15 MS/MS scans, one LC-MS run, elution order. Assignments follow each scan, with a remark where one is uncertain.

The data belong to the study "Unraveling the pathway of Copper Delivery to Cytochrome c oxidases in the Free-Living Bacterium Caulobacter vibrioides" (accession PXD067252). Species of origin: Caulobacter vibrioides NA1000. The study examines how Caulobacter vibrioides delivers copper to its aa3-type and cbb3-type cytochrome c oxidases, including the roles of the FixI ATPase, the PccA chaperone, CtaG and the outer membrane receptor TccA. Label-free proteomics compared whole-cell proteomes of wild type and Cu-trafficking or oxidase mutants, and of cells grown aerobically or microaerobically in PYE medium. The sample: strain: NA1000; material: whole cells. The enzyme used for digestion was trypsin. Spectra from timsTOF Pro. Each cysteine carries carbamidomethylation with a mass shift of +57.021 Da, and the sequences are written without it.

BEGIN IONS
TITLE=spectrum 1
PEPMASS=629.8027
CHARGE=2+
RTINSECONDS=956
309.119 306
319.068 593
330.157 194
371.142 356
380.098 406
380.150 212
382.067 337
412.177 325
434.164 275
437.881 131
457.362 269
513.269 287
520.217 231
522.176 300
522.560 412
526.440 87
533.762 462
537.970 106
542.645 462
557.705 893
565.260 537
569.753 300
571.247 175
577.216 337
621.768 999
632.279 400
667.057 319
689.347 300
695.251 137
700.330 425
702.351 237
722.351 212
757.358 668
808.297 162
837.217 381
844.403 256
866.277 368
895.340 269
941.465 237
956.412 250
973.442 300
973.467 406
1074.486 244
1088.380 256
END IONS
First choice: LATESGPAGEGGGR
Confidence: 90%
Other candidates: none
Marked peaks:
  700.330 y8
  757.358 y9
  844.403 y10
  973.442 y11
  1074.486 y12
  956.412 y11-17

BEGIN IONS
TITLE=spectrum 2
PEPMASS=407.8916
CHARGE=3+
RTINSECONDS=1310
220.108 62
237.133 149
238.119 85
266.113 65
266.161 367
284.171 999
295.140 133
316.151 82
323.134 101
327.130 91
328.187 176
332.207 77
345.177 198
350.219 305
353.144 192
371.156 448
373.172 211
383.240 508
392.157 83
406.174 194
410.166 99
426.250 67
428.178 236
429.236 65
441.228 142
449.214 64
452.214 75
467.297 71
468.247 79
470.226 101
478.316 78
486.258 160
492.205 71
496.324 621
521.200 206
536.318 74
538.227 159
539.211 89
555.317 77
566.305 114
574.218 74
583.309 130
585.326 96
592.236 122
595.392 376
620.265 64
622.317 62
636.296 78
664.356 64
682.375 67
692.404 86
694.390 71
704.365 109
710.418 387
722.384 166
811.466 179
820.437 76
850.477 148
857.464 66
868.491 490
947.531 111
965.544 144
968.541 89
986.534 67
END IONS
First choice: AQGPGTDVLVHK
Confidence: 99%
Other candidates: none
Marked peaks:
  284.171 y2
  383.240 y3
  496.324 y4
  595.392 y5
  710.418 y6
  811.466 y7
  868.491 y8
  965.544 y9
  266.161 y2-18
  478.316 y4-18
  692.404 y6-18
  850.477 y8-18
  947.531 y9-18
  316.151 int(TDV)
  328.187 int(DVL)
  350.219 int(LVH)
  371.156 int(PGTD)
  373.172 int(GTDV)
  429.236 int(TDVL)
  470.226 int(PGTDV)
  583.309 int(PGTDVL)

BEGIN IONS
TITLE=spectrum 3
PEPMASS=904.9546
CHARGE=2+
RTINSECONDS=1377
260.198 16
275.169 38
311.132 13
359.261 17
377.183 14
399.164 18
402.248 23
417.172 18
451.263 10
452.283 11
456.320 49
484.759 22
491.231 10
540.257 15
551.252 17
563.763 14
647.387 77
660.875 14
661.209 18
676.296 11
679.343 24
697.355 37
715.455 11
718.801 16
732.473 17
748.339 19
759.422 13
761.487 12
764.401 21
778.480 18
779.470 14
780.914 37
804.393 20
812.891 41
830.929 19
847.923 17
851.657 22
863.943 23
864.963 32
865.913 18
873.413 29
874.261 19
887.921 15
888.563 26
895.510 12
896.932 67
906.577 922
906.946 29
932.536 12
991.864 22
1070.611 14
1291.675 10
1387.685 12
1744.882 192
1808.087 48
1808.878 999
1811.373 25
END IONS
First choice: NASGSTGTAELRLEM[+15.9949]QK
Confidence: 90%
Other candidates: none
Marked peaks:
  275.169 y2
  551.252 y4
  1291.675 y11
  847.923 y16(2+)
  417.172 b5
  676.296 b8
  1387.685 b14
  399.164 b5-18
  1808.878 precursor

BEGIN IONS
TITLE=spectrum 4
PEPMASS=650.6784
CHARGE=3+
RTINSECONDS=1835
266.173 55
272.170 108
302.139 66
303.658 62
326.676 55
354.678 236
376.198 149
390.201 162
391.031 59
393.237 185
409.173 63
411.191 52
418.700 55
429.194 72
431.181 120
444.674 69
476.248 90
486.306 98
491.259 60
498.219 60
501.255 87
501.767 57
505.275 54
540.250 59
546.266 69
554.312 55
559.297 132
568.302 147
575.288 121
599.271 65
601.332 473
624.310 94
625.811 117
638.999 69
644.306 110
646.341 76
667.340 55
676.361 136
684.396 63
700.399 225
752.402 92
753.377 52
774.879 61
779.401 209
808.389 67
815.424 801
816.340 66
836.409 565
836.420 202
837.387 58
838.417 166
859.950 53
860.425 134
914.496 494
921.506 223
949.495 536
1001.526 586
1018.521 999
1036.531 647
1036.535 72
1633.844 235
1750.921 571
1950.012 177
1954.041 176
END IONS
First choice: RHVGSNGAGLSVDVDTIPR
Confidence: 99%
Other candidates: none
Marked peaks:
  272.170 y2
  486.306 y4
  601.332 y5
  700.399 y6
  815.424 y7
  914.496 y8
  1001.526 y9
  393.237 b3
  354.678 b7(2+)
  779.401 b8
  390.201 b8(2+)
  836.409 b9
  949.495 b10
  1036.531 b11
  568.302 b12(2+)
  625.811 b13(2+)
  1018.521 b11-18
  559.297 b12-18(2+)
  774.879 b16-17(2+)
  266.173 a2
  921.506 a10
  1950.012 precursor
  431.181 int(DVDT)

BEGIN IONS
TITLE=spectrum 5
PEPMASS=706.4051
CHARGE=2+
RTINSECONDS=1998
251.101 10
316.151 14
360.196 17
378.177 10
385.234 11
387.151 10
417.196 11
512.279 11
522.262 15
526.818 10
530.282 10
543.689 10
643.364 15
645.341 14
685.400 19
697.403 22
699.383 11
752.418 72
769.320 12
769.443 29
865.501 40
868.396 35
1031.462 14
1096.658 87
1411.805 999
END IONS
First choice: SIDTLIPVGRGQR
Confidence: 90%
Other candidates: none
Marked peaks:
  360.196 y3
  769.443 y7
  1096.658 y10
  316.151 b3
  417.196 b4
  530.282 b5
  643.364 b6
  526.818 b10(2+)
  752.418 y7-17
  865.501 y8-17
  512.279 b5-18
  697.403 precursor-18(2+)
  1411.805 precursor

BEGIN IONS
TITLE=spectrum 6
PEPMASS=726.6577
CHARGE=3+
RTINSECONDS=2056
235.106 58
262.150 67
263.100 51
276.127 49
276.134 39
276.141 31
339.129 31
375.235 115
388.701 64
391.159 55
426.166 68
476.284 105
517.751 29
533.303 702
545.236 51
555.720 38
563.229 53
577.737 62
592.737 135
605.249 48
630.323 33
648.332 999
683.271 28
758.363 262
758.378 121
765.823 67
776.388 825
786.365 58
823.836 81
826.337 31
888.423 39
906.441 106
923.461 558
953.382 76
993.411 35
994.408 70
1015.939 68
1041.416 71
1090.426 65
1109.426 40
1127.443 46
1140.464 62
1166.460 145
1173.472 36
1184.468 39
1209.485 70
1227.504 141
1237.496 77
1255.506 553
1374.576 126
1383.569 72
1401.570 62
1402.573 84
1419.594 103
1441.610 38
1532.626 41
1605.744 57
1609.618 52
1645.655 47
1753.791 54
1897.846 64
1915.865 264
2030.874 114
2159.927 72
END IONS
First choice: FDYFGHGESSGAFQDGTISR
Confidence: 99%
Other candidates: none
Marked peaks:
  262.150 y2
  375.235 y3
  476.284 y4
  533.303 y5
  648.332 y6
  776.388 y7
  388.701 y7(2+)
  923.461 y8
  1605.744 y16
  1915.865 y18
  2030.874 y19
  1015.939 y19(2+)
  263.100 b2
  426.166 b3
  953.382 b8
  1127.443 b10
  1184.468 b11
  592.737 b11(2+)
  1255.506 b12
  1402.573 b13
  765.823 b14(2+)
  1645.655 b15
  630.323 y6-18
  758.378 y7-18
  906.441 y8-17
  517.751 y10-17(2+)
  1897.846 y18-18
  1109.426 b10-18
  1166.460 b11-18
  1237.496 b12-18
  993.411 b19-18(2+)
  235.106 a2
  1227.504 a12
  1374.576 a13
  276.134 int(FQ)
  391.159 int(FQD)

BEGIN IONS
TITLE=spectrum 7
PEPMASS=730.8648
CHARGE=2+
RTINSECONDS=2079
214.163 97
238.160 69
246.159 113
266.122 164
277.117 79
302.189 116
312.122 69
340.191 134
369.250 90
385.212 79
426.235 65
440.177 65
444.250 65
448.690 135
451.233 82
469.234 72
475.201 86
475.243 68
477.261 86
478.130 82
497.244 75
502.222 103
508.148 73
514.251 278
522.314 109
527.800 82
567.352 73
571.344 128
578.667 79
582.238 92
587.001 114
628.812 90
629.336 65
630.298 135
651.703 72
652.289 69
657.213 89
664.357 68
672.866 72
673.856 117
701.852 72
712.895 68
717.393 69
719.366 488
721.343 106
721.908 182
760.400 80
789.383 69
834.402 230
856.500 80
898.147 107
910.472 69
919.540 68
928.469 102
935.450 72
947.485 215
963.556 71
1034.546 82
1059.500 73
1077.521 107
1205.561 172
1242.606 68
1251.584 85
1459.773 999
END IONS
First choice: ALAEELDSLNTER
Confidence: 90%
Other candidates: none
Marked peaks:
  719.366 y6
  834.402 y7
  947.485 y8
  1205.561 y10
  385.212 b4
  514.251 b5
  502.222 y4-17
  1059.500 y9-17
  630.298 y11-17(2+)

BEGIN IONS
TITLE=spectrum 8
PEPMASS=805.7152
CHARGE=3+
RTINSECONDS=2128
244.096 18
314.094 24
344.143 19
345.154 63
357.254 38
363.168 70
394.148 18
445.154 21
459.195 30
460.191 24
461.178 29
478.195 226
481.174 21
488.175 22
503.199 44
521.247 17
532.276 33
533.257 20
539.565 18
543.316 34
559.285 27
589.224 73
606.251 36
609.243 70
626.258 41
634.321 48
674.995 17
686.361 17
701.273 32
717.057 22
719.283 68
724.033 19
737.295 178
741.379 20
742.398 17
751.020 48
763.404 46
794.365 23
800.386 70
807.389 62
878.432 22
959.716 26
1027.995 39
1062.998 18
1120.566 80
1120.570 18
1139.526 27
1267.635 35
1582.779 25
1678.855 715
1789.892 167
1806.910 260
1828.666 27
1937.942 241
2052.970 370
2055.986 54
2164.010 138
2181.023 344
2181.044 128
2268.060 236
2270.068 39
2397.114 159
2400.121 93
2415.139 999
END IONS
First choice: FSQDMQPTNVFGGKDGYGEPIK
Confidence: 99%
Other candidates: none
Marked peaks:
  357.254 y3
  543.316 y5
  763.404 y7
  878.432 y8
  532.276 y10(2+)
  1120.566 y11
  1267.635 y12
  634.321 y12(2+)
  1678.855 y16
  1806.910 y17
  1937.942 y18
  2052.970 y19
  2181.023 y20
  2268.060 y21
  363.168 b3
  478.195 b4
  609.243 b5
  737.295 b6
  1789.892 y17-17
  2164.010 y20-17
  345.154 b3-18
  460.191 b4-18
  719.283 b6-18
  2415.139 precursor
  559.285 int(PTNVF)

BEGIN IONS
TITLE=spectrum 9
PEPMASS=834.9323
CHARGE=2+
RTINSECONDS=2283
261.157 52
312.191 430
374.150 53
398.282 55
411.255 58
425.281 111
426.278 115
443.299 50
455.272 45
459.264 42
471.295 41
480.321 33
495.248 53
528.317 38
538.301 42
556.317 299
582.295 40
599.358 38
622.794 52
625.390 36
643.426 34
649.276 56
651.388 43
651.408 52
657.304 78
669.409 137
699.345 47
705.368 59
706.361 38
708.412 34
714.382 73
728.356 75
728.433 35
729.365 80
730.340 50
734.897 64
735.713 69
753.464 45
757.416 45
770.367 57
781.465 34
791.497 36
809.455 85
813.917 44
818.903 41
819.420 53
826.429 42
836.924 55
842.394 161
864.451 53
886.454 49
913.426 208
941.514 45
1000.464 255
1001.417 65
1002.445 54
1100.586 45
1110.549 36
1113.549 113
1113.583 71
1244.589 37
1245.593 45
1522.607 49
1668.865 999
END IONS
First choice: TPIIMLSANAMDVHR
Confidence: 99%
Other candidates: none
Marked peaks:
  657.304 y5
  728.356 y6
  842.394 y7
  913.426 y8
  1000.464 y9
  1113.549 y10
  1244.589 y11
  622.794 y11(2+)
  312.191 b3
  425.281 b4
  556.317 b5
  669.409 b6
  941.514 b9
  538.301 b5-18
  651.388 b6-18
  809.455 b8-18
  826.429 precursor-17(2+)
  1668.865 precursor
  455.272 int(PIIM)
  1245.593 y11 13C

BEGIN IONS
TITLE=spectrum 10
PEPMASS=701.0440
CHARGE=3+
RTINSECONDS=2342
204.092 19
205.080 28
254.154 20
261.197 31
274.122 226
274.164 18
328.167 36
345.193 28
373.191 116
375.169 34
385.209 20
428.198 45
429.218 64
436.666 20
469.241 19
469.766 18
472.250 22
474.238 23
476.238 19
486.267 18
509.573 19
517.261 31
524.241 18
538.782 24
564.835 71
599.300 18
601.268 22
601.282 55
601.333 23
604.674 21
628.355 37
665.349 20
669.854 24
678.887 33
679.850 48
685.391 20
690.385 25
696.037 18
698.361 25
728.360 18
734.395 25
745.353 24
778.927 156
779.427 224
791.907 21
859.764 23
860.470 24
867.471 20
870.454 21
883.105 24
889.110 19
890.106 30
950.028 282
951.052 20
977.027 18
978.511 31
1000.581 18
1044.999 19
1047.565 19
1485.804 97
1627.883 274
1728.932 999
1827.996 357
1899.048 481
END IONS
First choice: AMAVTAAELDIRPAATQMLK
Confidence: 90%
Other candidates: none
Marked peaks:
  564.835 y10(2+)
  678.887 y12(2+)
  1485.804 y13
  778.927 y14(2+)
  1627.883 y15
  1728.932 y16
  1827.996 y17
  1899.048 y18
  950.028 y18(2+)
  274.122 b3
  373.191 b4
  474.238 b5
  745.353 b8
  791.907 b16(2+)
  734.395 y13-18(2+)
  345.193 a4
  385.209 int(AAEL)
  469.241 int(PAATQ)
  779.427 y14(2+) 13C

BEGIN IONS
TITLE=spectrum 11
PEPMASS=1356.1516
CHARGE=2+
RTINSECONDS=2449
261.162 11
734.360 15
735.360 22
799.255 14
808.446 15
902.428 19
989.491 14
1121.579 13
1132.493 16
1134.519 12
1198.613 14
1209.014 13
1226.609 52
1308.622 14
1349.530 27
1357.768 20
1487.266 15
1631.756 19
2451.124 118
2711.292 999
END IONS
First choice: FLPGGFDPASALETNSTTTNAGSGGVSR
Confidence: 60%
Other candidates: none
Marked peaks:
  1308.622 y14
  2451.124 y26
  261.162 b2
  734.360 b7
  902.428 b9
  989.491 b10

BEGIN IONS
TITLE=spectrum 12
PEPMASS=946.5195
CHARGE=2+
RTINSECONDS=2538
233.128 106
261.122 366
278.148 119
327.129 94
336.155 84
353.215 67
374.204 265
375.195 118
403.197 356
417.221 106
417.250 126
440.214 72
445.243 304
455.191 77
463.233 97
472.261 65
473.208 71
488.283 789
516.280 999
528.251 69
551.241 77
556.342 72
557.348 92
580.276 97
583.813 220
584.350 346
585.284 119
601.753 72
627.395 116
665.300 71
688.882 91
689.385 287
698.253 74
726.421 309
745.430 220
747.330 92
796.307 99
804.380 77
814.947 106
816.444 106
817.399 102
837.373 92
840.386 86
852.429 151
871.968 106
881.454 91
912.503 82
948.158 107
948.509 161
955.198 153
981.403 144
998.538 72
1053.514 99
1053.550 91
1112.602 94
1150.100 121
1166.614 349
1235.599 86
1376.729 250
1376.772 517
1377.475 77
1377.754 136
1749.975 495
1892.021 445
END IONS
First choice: AAPYLPIPAEENPALGLR
Confidence: 90%
Other candidates: none
Marked peaks:
  998.538 y9
  1166.614 y11
  583.813 y11(2+)
  1376.772 y13
  688.882 y13(2+)
  745.430 y14(2+)
  1749.975 y16
  403.197 b4
  516.280 b5
  726.421 b7
  445.243 int(APYL)
  584.350 int(PYLPI)

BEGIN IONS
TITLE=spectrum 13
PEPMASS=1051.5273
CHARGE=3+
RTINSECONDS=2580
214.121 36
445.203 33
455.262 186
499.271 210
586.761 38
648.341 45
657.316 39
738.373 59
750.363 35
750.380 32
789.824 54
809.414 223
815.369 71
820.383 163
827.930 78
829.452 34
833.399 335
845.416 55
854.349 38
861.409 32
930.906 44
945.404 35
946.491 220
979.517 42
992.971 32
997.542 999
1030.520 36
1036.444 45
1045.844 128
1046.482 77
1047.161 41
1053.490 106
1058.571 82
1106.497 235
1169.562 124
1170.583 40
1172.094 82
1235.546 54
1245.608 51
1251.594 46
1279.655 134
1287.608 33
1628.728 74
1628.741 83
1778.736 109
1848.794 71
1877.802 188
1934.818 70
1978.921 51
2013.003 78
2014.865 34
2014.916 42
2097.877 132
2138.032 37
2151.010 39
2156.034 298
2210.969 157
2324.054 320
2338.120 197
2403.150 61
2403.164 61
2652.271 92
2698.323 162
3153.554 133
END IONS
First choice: VNLQPADAPAFETSGPFGDQIPAGGDNLVVR
Confidence: 60%
Other candidates: none
Marked peaks:
  829.452 y8
  997.542 y10
  499.271 y10(2+)
  827.930 y16(2+)
  2698.323 y27
  214.121 b2
  455.262 b4
  738.373 b7
  809.414 b8
  2156.034 b21
  979.517 y10-18
  2138.032 b21-18
  1045.844 precursor-17(3+)

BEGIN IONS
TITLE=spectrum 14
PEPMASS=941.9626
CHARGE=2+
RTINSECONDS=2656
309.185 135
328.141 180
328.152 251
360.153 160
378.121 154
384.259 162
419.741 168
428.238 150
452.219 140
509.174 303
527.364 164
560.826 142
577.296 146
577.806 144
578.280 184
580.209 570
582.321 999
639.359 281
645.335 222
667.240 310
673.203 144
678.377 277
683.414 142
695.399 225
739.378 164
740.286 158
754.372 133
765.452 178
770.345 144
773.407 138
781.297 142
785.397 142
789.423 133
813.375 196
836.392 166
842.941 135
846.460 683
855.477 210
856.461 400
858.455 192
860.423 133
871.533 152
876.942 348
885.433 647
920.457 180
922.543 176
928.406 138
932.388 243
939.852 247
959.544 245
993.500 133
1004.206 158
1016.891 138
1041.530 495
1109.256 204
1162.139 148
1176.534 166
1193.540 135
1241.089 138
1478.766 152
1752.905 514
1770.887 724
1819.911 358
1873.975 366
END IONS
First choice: DVM[+15.9949]M[+15.9949]ASTGVIGVILDDSK
Confidence: 90%
Other candidates: none
Marked peaks:
  789.423 y7
  846.460 y8
  959.544 y9
  509.174 b4
  580.209 b5
  667.240 b6
  1193.540 b12

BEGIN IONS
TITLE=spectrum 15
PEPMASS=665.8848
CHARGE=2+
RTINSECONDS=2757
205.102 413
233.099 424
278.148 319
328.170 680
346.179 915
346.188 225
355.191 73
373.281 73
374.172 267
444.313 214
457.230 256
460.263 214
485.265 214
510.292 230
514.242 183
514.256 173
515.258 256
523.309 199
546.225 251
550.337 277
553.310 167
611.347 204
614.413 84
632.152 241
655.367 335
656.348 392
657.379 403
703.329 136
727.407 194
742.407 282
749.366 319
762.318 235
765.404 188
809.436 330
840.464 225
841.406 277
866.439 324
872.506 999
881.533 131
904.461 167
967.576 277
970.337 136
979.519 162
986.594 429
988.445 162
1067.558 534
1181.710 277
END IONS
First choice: MTLIEEVAALLK
Confidence: 99%
Other candidates: none
Marked peaks:
  373.281 y3
  444.313 y4
  614.413 y6
  872.506 y8
  233.099 b2
  346.179 b3
  967.576 y9-18
  1181.710 y11-18
  328.170 b3-18
  205.102 a2
  657.379 precursor-17(2+)